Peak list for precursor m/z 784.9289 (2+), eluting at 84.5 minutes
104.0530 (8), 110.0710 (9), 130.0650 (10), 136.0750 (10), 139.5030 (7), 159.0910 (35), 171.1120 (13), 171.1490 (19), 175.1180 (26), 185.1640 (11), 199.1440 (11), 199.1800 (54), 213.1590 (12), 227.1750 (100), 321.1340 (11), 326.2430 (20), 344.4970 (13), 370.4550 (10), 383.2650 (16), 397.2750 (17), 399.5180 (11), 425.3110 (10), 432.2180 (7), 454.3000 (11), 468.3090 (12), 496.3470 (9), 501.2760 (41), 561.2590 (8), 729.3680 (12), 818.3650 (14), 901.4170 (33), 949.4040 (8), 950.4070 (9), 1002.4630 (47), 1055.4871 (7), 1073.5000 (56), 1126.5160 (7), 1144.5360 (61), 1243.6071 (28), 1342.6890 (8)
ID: ILVVAATDGPMPQTR
Estimated confidence: high
Mods: none | Chemical formula: C68H117N19O21S | Intensity explained: 73% | Cleavages seen: 9 of 14 | Protein match: Elongation factor Tu (tufA, P0A6N3) | Position in protein: 103-117 | Observed mass: 1567.843 Da | Termini: one end was not made by the enzyme
Fragment matches: {"immonium M": 104.0530, "internal VA": 171.1120, "internal VV-CO": 171.1490, "y1": 175.1180, "internal LV-CO": 185.1640, "internal VV": 199.1440, "a2": 199.1800, "internal LV": 213.1590, "b2": 227.1750, "b3": 326.2430, "internal LVVA": 383.2650, "b4": 425.3110, "b5": 496.3470, "y4": 501.2760, "y6": 729.3680, "y8": 901.4170, "y9": 1002.4630, "y10-H2O": 1055.4871, "y10": 1073.5000, "y11": 1144.5360, "y12": 1243.6071}

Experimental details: Experimental condition: material: cell-free expression reaction (PURE system); time: 16 h at 37 °C; extract: tryptic digest. Enzyme: trypsin. The mass spectrometer was Q Exactive.